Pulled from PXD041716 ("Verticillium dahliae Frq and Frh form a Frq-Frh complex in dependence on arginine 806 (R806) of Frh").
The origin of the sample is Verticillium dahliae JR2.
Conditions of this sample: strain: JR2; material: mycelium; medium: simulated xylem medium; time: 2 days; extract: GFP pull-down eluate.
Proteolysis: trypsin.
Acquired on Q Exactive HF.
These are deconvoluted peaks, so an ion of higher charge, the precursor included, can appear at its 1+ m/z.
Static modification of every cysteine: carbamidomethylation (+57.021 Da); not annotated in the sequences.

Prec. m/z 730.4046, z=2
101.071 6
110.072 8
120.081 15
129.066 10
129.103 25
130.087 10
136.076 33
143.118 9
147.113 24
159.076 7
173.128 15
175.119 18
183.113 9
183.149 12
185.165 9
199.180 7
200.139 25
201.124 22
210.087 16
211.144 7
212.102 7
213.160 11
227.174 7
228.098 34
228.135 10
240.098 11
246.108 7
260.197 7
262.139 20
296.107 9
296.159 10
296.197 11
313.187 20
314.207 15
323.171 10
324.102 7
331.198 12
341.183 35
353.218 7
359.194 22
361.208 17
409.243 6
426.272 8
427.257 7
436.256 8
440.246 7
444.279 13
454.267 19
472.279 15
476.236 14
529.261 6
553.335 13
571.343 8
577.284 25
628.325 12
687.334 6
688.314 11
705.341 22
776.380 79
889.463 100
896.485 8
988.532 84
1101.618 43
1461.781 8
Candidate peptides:
1) GTSLLVLAQTDVDK, 0.99
Modified residues: none | Formula: C63H110N16O23 | Monoisotopic mass: 1458.7930 Da | Precursor error: +1.1 ppm | Share of listed intensity explained: 73% | Bonds covered: 12 of 13 | Stretches of unproven order: G1-T2
Matched peaks: [(101.071, "imm(Q)"), (129.103, "y(1)-H2O"), (130.087, "y(1)-NH3"), (147.113, "y(1)"), (159.076, "b(2)"), (173.128, "internal SL-CO"), (183.113, "internal SL-H2O"), (185.165, "internal LV-CO"), (199.180, "internal LL-CO"), (201.124, "internal SL"), (213.160, "internal LV"), (227.174, "internal LL"), (228.098, "b(3)-H2O"), (246.108, "b(3)"), (262.139, "y(2)"), (296.197, "internal SLL-H2O"), (313.187, "internal LAQ"), (314.207, "internal SLL"), (331.198, "a(4)"), (341.183, "b(4)-H2O"), (359.194, "b(4)"), (361.208, "y(3)"), (444.279, "a(5)"), (454.267, "b(5)-H2O"), (472.279, "b(5)"), (476.236, "y(4)"), (553.335, "b(6)-H2O"), (571.343, "b(6)"), (577.284, "y(5)"), (687.334, "y(6)-H2O"), (688.314, "y(6)-NH3"), (705.341, "y(6)"), (776.380, "y(7)"), (889.463, "y(8)"), (988.532, "y(9)"), (1101.618, "y(10)")]